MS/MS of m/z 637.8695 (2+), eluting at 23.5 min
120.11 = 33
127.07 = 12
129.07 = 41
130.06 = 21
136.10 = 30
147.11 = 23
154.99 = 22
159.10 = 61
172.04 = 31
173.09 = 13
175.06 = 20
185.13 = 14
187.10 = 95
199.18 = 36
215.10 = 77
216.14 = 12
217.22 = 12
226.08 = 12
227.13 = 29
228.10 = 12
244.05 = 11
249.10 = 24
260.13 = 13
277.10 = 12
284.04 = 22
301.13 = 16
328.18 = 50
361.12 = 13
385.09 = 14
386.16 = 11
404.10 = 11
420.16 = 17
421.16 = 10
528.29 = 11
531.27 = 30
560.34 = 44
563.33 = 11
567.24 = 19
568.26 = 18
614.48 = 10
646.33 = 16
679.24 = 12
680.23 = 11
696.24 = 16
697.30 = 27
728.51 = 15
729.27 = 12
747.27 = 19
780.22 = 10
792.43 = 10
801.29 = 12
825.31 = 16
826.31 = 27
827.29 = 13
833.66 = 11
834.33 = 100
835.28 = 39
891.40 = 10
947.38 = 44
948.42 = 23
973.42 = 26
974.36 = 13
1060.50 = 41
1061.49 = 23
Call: TILISTN[+0.9840]GSVIR (prob. 0.98)
Modified residues: deamidation on N7
Monoisotopic mass: 1273.7242 Da
Precursor mass error: +0.2 ppm
Matched intensity: 39%
Source protein: WD repeat-containing protein 82 (Wdr82, Q9VLN1)
Position in protein: 210-221
Taxon: Drosophila melanogaster
Observed mass: 1273.724 Da
Fragment assignments: 834.33 -> y8, 187.10 -> a2, 215.10 -> b2, 328.18 -> b3, 947.38 -> y9, 1060.50 -> y10, 835.28 -> y8 isotope, 531.27 -> y5, 1061.49 -> y10 isotope, 948.42 -> y9 isotope, 175.06 -> y1, 747.27 -> y7, 646.33 -> y6, 801.29 -> b8, 528.29 -> b5

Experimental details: The study covers Drosophila melanogaster and Homo sapiens. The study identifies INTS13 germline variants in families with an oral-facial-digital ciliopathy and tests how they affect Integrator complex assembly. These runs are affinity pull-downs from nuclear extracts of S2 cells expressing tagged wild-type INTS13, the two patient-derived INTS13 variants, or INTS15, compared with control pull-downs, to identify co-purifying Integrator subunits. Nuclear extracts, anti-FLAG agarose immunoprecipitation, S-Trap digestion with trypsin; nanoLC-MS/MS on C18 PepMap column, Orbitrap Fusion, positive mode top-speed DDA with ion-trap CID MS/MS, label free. The sample: strain: S2. The sample was digested using trypsin. Spectra from Orbitrap Fusion. Fragment masses are of low resolution, good to about 0.5 m/z.